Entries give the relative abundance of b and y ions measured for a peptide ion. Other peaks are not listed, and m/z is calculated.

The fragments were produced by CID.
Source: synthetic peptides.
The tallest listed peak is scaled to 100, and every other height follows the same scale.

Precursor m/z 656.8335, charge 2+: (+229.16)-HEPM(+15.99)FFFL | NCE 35
279.170	8	y2
367.229	4	b1
370.684	10	b4(2+)
426.239	3	y3
444.218	43	b5(2+)
496.272	13	b2
517.752	100	b6(2+)
573.307	6	y4
591.286	74	b7(2+)
593.324	5	b3
740.360	7	b4
817.395	10	y6
887.428	13	b5
946.438	1	y7
1034.497	19	b6

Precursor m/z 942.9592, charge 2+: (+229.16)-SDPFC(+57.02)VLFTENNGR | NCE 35
317.202	4	b1
432.229	60	b2
460.226	5	y4
529.282	1	b3
589.269	3	y5
676.350	3	b4
690.317	5	y6
727.348	1	y12(2+)
784.862	1	y13(2+)
836.381	5	b5
837.385	11	y7
935.449	3	b6
950.469	4	y8
1048.533	12	b7
1049.537	6	y9
1195.602	8	b8
1209.568	7	y10
1296.650	4	b9
1356.636	2	y11
1425.692	5	b10
1453.689	100	y12
1539.735	1	b11
1568.716	4	y13
1710.799	3	b13

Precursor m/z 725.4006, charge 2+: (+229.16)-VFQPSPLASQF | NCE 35
294.145	11	y2
329.239	11	b1
381.177	32	y3
452.214	26	y4
476.307	42	b2
565.298	11	y5
604.366	100	b3
662.351	63	y6
701.418	16	b4
788.450	100	b5
846.436	63	y8
885.503	5	b6
974.494	26	y9
998.587	47	b7
1069.624	100	b8
1121.563	11	y10
1156.656	37	b9

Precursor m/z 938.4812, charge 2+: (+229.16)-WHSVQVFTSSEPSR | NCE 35
359.204	40	y3
416.250	40	b1
553.308	30	b2
575.278	10	y5
640.340	30	b3
662.310	50	y6
730.860	20	y13(2+)
739.409	40	b4
763.358	40	y7
851.425	20	b13(2+)
867.467	50	b5
910.427	100	y8
966.536	40	b6
1009.495	30	y9
1113.604	30	b7
1137.553	70	y10
1236.622	50	y11
1323.654	80	y12
1460.713	90	y13
1517.759	50	b11
1701.843	20	b13

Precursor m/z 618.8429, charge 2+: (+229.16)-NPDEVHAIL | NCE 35
447.240	2	y8(2+)
453.282	2	y4
461.235	39	b6(2+)
496.754	100	b7(2+)
552.350	4	y5
553.296	66	b8(2+)
556.293	3	b3
681.393	1	y6
685.335	5	b4
784.404	11	b5
921.463	2	b6

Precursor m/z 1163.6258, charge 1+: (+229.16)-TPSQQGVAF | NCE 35
331.218	3	b1
515.303	4	b3
521.272	1	y5
643.361	14	b4
771.420	27	b5
828.441	37	b6
833.415	38	y8
927.510	100	b7
998.547	89	b8

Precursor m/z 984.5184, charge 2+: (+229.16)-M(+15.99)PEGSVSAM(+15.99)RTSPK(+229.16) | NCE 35
377.206	40	b1
473.328	40	y2
603.301	20	b3
683.372	40	y11(2+)
796.884	60	b13(2+)
1365.736	60	y11
1591.831	100	y13
1592.761	60	b13

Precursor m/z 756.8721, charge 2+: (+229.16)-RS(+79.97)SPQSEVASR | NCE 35
262.151	4	y2
324.669	1	y6(2+)
333.188	12	y3
386.271	50	b1
432.257	50	y4
433.210	11	b5(2+)
437.225	2	y8(2+)
480.741	3	y9(2+)
541.247	9	b7(2+)
553.270	9	b2
561.299	24	y5
564.240	2	y10(2+)
590.782	7	b8(2+)
626.300	16	b9(2+)
640.302	14	b3
648.331	20	y6
669.816	22	b10(2+)
737.354	5	b4
776.390	3	y7
865.413	10	b5
873.442	100	y8
960.474	53	y9
1081.488	20	b7
1127.473	31	y10
1180.556	9	b8
1251.593	7	b9
1338.625	3	b10

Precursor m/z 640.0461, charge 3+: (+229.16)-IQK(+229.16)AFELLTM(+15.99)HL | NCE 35
269.161	28	y2
315.668	3	y5(2+)
343.254	4	b1
414.789	7	b3(2+)
416.196	6	y3
436.731	1	y7(2+)
450.308	10	b4(2+)
471.313	3	b2
517.244	9	y4
523.842	17	b5(2+)
588.363	70	b6(2+)
630.328	6	y5
644.905	36	b7(2+)
701.447	100	b8(2+)
743.412	35	y6
751.971	52	b9(2+)
788.442	9	y11(2+)
825.489	49	b10(2+)
872.455	4	y7
894.018	4	b11(2+)